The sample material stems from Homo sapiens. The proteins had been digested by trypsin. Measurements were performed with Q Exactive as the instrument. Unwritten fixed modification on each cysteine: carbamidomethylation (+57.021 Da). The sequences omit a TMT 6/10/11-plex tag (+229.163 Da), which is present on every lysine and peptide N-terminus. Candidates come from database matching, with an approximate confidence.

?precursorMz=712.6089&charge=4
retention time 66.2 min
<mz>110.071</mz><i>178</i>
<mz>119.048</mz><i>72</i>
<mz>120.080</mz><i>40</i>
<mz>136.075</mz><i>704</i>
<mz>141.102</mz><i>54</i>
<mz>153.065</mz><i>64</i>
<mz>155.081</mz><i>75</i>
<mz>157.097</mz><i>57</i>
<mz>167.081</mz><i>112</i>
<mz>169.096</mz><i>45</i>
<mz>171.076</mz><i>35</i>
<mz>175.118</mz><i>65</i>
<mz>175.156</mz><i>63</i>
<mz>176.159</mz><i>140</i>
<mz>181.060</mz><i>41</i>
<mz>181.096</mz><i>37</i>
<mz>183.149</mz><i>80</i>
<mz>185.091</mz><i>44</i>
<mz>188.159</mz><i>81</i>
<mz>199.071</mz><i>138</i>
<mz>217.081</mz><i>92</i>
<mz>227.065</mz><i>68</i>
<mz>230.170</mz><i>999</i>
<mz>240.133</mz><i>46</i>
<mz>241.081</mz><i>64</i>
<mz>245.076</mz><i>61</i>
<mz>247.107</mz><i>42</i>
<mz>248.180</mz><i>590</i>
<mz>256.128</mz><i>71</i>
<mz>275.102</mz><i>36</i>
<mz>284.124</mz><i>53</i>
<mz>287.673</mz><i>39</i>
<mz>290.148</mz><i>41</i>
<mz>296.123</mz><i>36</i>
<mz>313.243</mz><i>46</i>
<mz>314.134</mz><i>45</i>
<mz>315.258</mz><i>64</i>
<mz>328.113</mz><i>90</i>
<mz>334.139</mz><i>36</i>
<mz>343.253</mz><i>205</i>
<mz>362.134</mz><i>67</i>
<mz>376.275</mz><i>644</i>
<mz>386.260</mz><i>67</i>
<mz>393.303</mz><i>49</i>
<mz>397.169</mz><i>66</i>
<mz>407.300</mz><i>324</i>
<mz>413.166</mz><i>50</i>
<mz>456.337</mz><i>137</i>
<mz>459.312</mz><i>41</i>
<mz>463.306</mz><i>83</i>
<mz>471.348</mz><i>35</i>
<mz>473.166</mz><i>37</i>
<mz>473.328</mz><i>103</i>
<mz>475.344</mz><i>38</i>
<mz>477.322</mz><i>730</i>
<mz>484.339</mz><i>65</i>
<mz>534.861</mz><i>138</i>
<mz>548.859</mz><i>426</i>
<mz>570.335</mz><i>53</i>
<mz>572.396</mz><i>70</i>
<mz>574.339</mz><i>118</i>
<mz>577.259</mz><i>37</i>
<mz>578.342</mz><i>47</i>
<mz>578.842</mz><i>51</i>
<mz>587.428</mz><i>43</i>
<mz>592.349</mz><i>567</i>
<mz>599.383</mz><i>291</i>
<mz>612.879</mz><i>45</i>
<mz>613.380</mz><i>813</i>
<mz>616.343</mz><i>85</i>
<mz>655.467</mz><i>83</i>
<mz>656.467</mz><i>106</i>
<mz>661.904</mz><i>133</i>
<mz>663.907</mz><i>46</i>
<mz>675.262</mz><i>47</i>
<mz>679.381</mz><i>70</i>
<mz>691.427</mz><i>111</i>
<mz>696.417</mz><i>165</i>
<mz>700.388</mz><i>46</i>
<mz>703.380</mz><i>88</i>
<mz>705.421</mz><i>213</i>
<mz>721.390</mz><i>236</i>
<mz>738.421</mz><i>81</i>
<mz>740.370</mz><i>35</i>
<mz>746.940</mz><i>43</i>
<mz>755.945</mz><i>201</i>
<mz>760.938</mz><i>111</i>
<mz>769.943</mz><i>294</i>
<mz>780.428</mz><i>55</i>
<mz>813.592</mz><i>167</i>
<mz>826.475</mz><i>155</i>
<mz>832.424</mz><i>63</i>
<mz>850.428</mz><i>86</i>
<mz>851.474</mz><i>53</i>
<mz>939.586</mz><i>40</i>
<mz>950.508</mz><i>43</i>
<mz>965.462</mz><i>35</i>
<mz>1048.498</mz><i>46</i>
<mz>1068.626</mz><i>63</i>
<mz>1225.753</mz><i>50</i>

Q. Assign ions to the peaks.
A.
| m/z | ion |
|---|---|
| 376.275 | y(1) +K |
| 477.322 | y(2) +T |
| 592.349 | y(3) +D |
| 721.390 | y(4) +E |
| 850.428 | y(5) +E |
| 965.462 | y(6) +D |
| 343.253 | b(1) +L |
| 456.337 | b(2) +L |
| 813.592 | b(3) +K |
| 407.300 | b(3)^2+ |
| 484.339 | b(5)^2+ +PG |
| 548.859 | b(6)^2+ +E |
| 1225.753 | b(7) +E |
| 613.380 | b(7)^2+ |
| 661.904 | b(8)^2+ +P |
| 705.421 | b(9)^2+ +S |
| 769.943 | b(10)^2+ +E |
| 851.474 | b(11)^2+ +Y |
| 459.312 | y(2)-H2O |
| 574.339 | y(3)-H2O |
| 287.673 | y(3)-H2O^2+ |
| 703.380 | y(4)-H2O |
| 832.424 | y(5)-H2O |
| 1048.498 | y(7)-H3PO4 |
| 696.417 | b(9)-H2O^2+ |
| 760.938 | b(10)-H2O^2+ |
| 950.508 | b(13)-H3PO4^2+ |
| 315.258 | a(1) |
| 155.081 | int(PG) |
| 157.097 | int(PS-CO) |
| 167.081 | int(PS-H2O) |
| 185.091 | int(PS) |
| 199.071 | int(SE-H2O) |
| 217.081 | int(SE) |
| 227.065 | int(DE-H2O) |
| 245.076 | int(DE) |
| 284.124 | int(PGE) |
| 296.123 | int(EPS-H2O) |
| 314.134 | int(EPS) |
| 413.166 | int(PGEE) |
| 471.348 | int(LK) |
| 136.075 | immonium Y |
| 230.170 | whole tag |

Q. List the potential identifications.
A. LLKPGEEPSEYT[+79.9663]DEEDTK 0.90; else LLKPGEEPS[+79.9663]EYTDEEDTK 0.10

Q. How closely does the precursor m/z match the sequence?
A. We calculate m/z 712.6094, so the error is -0.6 ppm.

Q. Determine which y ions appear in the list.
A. y1, y2, y3, y4, y5 and y6.

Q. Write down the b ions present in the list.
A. b1, b2, b3, b5, b6, b7, b8, b9, b10 and b11.